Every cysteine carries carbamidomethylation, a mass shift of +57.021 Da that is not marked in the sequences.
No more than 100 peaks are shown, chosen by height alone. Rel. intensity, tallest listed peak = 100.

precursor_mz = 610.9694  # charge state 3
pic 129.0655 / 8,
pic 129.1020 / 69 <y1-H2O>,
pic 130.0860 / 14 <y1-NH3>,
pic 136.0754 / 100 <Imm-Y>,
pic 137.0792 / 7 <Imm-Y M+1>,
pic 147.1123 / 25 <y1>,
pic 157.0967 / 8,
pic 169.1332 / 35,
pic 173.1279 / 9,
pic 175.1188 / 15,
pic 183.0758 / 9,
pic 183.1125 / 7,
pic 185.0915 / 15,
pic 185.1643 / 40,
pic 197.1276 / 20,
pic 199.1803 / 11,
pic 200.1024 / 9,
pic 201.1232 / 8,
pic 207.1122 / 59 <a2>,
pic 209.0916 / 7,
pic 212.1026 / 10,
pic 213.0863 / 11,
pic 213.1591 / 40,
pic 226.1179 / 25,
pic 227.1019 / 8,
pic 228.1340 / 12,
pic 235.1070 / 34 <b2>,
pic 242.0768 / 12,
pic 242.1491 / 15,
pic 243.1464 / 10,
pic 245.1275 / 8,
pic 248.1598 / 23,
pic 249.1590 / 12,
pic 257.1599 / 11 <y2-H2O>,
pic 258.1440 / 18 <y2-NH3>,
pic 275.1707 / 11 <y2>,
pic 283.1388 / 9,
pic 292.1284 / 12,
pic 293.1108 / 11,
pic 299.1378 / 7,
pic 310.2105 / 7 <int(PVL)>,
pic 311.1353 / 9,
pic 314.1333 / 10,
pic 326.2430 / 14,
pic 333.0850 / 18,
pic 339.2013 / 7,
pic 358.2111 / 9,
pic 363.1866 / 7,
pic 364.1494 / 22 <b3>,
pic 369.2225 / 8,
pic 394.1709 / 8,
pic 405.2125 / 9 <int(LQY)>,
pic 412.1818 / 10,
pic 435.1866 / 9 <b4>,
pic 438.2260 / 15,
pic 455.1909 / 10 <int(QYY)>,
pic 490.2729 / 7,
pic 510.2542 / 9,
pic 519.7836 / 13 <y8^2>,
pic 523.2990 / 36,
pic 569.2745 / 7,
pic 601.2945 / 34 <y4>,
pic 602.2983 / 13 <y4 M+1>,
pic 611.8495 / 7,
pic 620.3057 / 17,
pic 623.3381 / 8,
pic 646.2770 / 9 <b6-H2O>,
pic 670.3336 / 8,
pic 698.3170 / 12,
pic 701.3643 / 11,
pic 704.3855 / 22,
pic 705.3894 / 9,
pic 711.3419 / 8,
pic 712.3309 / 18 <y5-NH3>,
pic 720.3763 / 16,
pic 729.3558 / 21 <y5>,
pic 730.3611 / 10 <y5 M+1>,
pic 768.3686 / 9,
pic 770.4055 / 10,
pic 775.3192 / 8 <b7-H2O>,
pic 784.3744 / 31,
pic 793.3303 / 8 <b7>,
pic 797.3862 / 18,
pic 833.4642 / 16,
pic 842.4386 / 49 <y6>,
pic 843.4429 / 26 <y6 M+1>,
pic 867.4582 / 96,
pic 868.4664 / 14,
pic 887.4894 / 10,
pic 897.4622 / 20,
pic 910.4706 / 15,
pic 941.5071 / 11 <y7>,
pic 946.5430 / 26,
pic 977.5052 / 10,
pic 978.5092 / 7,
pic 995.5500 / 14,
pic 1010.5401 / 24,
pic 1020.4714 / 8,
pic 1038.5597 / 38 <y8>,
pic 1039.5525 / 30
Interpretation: AYEAQTEPVLQYYQK
P(correct): 0.99
Monoisotopic mass: 1829.8836 Da
Precursor mass error: +1.5 ppm
Protein's organism: Mus musculus
Precursor neutral mass: 1829.886 Da

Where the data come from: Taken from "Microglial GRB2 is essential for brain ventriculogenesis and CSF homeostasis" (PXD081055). Species: Mus musculus. Recorded for this sample: material: whole brain; genotype: microglia-specific Grb2 knockout (Cx3cr1-Cre Grb2 fl/fl); health: hydrocephalus. The protease used was trypsin. The instrument in this experiment was Q Exactive Plus; ions were fragmented by HCD.